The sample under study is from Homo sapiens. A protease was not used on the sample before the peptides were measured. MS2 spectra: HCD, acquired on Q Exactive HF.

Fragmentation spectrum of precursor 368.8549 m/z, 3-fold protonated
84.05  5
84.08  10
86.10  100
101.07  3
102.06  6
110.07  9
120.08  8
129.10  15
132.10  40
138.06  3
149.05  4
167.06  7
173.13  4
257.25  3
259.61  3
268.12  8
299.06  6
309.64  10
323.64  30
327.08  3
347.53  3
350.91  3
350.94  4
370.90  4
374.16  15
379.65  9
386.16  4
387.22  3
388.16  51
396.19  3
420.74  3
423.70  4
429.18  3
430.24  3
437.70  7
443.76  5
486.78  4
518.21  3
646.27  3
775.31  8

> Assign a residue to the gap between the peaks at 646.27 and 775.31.
Taking the difference yields 129.04, in agreement with glutamate (E), residue mass 129.04.

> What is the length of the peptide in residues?
The peptide has 9 residues.

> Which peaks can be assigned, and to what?
| m/z | ion |
|---|---|
| 132.10 | y1 +L |
| 518.21 | b4 |
| 259.61 | b4++ |
| 646.27 | b5 +Q |
| 323.64 | b5++ |
| 775.31 | b6 +E |
| 388.16 | b6++ |
| 437.70 | b7++ +V |
| 386.16 | b3-H2O |
| 379.65 | b6-NH3++ |
| 429.18 | b7-NH3++ |
| 84.05 | imm E-H2O |
| 86.10 | imm L/I |
| 101.07 | imm Q |
| 102.06 | imm E |
| 110.07 | imm H |

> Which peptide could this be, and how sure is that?
HEHNQEVVL
Chance of being right: 0.99
Not ruled out: none found

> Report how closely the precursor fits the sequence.
Error +6.2 ppm vs. calculated m/z 368.8526.